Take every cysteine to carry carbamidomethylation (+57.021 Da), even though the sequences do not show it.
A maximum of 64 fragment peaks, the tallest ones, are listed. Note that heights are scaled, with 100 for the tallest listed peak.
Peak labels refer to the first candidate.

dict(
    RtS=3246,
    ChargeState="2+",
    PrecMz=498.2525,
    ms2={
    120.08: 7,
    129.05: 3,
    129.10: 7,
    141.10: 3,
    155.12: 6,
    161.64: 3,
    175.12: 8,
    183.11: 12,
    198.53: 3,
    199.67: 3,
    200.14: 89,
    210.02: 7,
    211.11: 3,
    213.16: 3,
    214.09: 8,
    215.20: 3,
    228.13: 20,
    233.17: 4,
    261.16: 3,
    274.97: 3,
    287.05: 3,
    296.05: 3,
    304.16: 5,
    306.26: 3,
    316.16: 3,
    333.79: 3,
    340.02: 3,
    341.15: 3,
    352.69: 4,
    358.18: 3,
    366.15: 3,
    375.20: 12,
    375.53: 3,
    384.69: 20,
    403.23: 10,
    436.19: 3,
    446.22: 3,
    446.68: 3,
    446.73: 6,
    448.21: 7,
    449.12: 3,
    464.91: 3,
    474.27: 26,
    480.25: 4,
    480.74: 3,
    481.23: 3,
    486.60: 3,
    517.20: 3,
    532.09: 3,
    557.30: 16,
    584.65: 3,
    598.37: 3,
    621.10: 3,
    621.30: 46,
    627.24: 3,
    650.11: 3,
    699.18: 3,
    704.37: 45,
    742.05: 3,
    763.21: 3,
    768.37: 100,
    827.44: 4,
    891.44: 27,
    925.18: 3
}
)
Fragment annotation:
* 120.08 = imm(F)
* 175.12 = y1
* 200.14 = a2
* 211.11 = b2-NH3
* 228.13 = b2
* 233.17 = LF-CO internal
* 261.16 = LF internal
* 304.16 = y2
* 352.69 = y6-CH4SO 2+
* 358.18 = b3-NH3
* 366.15 = FM[+15.9949]A internal
* 375.20 = b3
* 384.69 = y6 2+
* 403.23 = y3
* 474.27 = y4
* 557.30 = y5-CH4SO
* 621.30 = y5
* 704.37 = y6-CH4SO
* 768.37 = y6
Leading candidate: NLFM[+15.9949]AVER, confident
Chemical formula: C43H70N12O13S | Precursor error: -0.2 ppm | Explained intensity: 69% | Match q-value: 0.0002 | Protein: Methylthioribose-1-phosphate isomerase (mtnA, Q3ZZT1) | Position in protein: 92-99

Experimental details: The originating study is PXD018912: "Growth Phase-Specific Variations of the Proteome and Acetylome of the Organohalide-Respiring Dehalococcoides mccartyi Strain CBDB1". Species of origin: Dehalococcoides mccartyi CBDB1. Sample details: strain: CBDB1; material: cells; medium: carbonate-buffered synthetic medium with acetate, hydrogen and 1,2,3-trichlorobenzene. Digestion enzyme: trypsin.